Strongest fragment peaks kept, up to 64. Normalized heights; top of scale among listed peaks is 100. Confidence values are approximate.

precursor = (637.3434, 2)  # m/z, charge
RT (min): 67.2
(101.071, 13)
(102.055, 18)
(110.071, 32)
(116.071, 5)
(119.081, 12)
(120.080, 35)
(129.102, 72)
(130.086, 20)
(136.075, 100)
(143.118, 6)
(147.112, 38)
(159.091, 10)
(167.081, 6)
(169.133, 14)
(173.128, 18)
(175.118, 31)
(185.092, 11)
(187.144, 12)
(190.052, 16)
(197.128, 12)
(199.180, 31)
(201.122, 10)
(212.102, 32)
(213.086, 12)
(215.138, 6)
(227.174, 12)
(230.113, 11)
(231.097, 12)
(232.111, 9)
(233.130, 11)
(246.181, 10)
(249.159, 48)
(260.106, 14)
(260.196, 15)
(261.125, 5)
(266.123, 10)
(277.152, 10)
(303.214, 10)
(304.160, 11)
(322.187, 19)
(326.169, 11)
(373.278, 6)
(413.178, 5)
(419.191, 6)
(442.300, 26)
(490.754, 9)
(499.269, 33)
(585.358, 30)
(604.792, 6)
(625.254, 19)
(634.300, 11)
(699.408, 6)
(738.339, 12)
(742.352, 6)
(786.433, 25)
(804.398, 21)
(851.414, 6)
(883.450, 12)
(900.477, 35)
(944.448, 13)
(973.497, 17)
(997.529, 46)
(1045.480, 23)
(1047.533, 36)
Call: IYPNSNPDILK
How sure: confident
Modified residues: none
Molecular formula: C58H92N14O18
Calculated monoisotopic mass: 1272.6714 Da
Bond coverage: 8 of 10
Protein's organism: Mytilus edulis
Observed mass: 1272.672 Da
Fragment annotation: 136.08 (imm(Y)), 129.10 (y1-H2O), 249.16 (a2), 997.53 (y9), 147.11 (y1), 900.48 (y8), 499.27 (y9²⁺), 585.36 (y5), 786.43 (y7), 130.09 (y1-NH3), 625.25 (internal-PNSNPD), 260.20 (y2), 883.45 (y8-NH3), 326.17 (internal-PDI), 277.15 (b2), 490.75 (y9-NH3²⁺), 699.41 (y6), 373.28 (y3), 413.18 (internal-PNSN)

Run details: Derived from Mytilus edulis. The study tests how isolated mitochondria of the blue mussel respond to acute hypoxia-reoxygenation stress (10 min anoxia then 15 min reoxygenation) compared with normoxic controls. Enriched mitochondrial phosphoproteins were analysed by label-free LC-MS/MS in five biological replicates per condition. Sample conditions: material: digestive gland mitochondria; extract: phosphoprotein enrichment; treatment: hypoxia-reoxygenation (10 min anoxia, 15 min reoxygenation). Protease: trypsin. Analysis was carried out on Q Exactive.